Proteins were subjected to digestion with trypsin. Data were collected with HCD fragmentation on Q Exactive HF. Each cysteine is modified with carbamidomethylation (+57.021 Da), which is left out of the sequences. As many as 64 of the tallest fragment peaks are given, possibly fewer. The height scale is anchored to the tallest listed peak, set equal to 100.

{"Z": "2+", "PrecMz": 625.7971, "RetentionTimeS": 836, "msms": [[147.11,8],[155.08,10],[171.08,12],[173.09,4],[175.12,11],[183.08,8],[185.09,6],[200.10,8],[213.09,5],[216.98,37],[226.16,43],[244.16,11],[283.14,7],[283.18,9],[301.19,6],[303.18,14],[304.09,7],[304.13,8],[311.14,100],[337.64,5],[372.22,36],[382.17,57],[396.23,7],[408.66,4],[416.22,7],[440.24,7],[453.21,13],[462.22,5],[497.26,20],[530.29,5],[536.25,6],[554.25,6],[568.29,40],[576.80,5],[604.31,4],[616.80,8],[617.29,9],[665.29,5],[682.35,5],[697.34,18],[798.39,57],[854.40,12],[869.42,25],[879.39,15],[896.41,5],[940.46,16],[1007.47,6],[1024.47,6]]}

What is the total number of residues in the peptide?
Peptide length = 12 residues.

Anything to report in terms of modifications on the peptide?
Yes, the peptide has cyclisation to pyroglutamate on the N-terminus.

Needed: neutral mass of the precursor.
First m/z − 1.00728, then × 2: 1249.580 Da.

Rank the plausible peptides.
(pyro)-QAQAATEAGHQR [99%]

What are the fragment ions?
{"155.08": "a2+", "173.09": "internal AT", "175.12": "y1+", "183.08": "b2+", "200.10": "internal AQ", "283.14": "a3+", "303.18": "y2+", "311.14": "b3+", "382.17": "b4+", "440.24": "y3+", "453.21": "b5+", "462.22": "y9-NH3++", "497.26": "y4+", "536.25": "b6-H2O+", "554.25": "b6+", "568.29": "y5+", "616.80": "precursor-H2O++", "617.29": "precursor-H2O++ 13C", "665.29": "b7-H2O+", "697.34": "y6+", "798.39": "y7+", "869.42": "y8+", "940.46": "y9+"}

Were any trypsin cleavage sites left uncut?
Zero missed sites.

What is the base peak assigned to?
Peak m/z 311.14 -> b3+: the first 3 residues (QAQ), charge 1+.